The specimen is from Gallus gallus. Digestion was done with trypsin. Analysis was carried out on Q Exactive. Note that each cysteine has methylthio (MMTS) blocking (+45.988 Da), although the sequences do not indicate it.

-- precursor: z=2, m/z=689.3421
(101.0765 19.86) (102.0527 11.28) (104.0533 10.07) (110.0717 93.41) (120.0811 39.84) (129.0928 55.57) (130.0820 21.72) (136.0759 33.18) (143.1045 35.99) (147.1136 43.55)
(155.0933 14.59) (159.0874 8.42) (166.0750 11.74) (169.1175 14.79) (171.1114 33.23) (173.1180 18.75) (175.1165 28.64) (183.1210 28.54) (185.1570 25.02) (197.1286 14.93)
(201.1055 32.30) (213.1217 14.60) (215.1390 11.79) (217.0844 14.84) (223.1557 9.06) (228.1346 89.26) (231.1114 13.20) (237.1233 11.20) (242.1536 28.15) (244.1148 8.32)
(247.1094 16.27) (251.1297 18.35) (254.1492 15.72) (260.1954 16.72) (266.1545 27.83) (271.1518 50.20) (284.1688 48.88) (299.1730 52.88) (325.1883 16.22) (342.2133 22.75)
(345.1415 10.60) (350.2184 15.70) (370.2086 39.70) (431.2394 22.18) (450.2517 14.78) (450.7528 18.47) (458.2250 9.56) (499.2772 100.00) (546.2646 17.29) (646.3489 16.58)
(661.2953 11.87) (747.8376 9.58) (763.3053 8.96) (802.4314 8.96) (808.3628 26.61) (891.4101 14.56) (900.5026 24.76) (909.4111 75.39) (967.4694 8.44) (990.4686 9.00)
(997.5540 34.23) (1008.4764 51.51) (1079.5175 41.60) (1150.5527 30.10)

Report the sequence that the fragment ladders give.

Charge 2+ and m/z 689.3421 put the neutral mass of the precursor at 1376.670 Da.

y-ion ladder, read starting at the C-terminus, from H2O plus a proton (19.018):
y1 147.1136: +128.0958 = K
y2 284.1688: +137.0552 = H
y3 431.2394: +147.0706 = F
y4 546.2646: +115.0252 = D
y5 661.2953: +115.0307 = D
y6 808.3628: +147.0675 = F
y7 909.4111: +101.0483 = T
y8 1008.4764: +99.0653 = V
y9 1079.5175: +71.0411 = A
y10 1150.5527: +71.0352 = A
Last y ion to whole peptide (MH+): 227.12 = possibly A + R, or L/I + N, or Q + V (order not shown)

In the b series, reading runs from the N-terminus and begins at a proton (1.007):
b(n) 228.1346: +227.1273 = possibly A + R, or L/I + N, or Q + V (order not shown)
b(n) 299.1730: +71.0384 = A
b(n) 370.2086: +71.0356 = A

Sequence with mass gaps: <gap 227.1273>AAVTFDDFHK.

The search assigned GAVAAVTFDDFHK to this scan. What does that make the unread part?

227.1273: GAV, 227.127 by calculation
Peptide mass: 1376.672 Da (calculated).

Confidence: almost certain
Explained peaks:
| m/z | ion |
|---|---|
| 110.0717 | imm(H) |
| 120.0811 | imm(F) |
| 147.1136 | y1 |
| 171.1114 | internal AV |
| 228.1346 | b3 |
| 284.1688 | y2 |
| 299.1730 | b4 |
| 342.2133 | a5 |
| 370.2086 | b5 |
| 431.2394 | y3 |
| 546.2646 | y4 |
| 661.2953 | y5 |
| 808.3628 | y6 |
| 909.4111 | y7 |
| 990.4686 | y8-H2O |
| 1008.4764 | y8 |
| 1079.5175 | y9 |
| 1150.5527 | y10 |